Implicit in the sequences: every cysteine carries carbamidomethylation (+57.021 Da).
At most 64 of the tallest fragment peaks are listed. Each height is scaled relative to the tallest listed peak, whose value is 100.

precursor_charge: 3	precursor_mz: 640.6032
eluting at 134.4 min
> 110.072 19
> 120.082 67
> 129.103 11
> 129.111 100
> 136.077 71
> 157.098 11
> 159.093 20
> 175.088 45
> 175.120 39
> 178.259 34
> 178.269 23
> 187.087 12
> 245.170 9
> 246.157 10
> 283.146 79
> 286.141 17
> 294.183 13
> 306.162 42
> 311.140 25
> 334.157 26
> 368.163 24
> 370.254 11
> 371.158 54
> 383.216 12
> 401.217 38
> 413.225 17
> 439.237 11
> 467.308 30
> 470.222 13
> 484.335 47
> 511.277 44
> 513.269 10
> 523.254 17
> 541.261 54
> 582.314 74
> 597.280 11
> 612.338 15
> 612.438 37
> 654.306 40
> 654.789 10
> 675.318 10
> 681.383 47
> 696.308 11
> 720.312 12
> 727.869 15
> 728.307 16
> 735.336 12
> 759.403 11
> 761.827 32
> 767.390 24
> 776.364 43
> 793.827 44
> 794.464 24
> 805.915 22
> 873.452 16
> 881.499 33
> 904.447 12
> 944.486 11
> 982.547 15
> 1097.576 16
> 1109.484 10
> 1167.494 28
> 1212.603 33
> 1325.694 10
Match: FWMM(+15.99)DDSSHIGMQYR
Assignment confidence: likely, 65%
Could also be: FWM(+15.99)MDDSSHIGMQYR [unlikely, 30%]
The site of the modification is ambiguous.
Source protein: Protein FixC (RHE_PD00226, Q8KLB7) | Position in protein: 77-91 | Measured neutral mass: 1918.788 Da
Annotated peaks (best match):
175.120  y1+ +R
597.280  y4+ +MQY
654.306  y5+ +G
767.390  y6+ +I
904.447  y7+ +H
654.789  y11++
728.307  y12++ +M(+15.99)
793.827  y13++ +M
334.157  b2+ +FW
696.308  y12-CH4SO++
761.827  y13-CH4SO++
306.162  a2+
110.072  imm(H)
120.082  imm(F)
136.077  imm(Y)
159.093  imm(W)
Probably mixed in: YFGVELDDTSLVAGAHAR (3+), giving y2+ 246.157, b2+ 311.140, b3+ 368.163, y3+ 383.216, y5+ 511.277, y6+ 582.314, y7+ 681.383, y8+ 794.464, y9+ 881.499, y10+ 982.547, y11+ 1097.576, y12+ 1212.603, y13+ 1325.694

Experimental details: Organism of origin: Rhizobium etli CFN 42. Experimental condition: strain: CFN42; material: bacteroids from root nodules; setting: symbiosis with Phaseolus vulgaris; time: 18 days post-inoculation. Protease for the digest: trypsin. How were the spectra acquired? On LTQ, using HCD.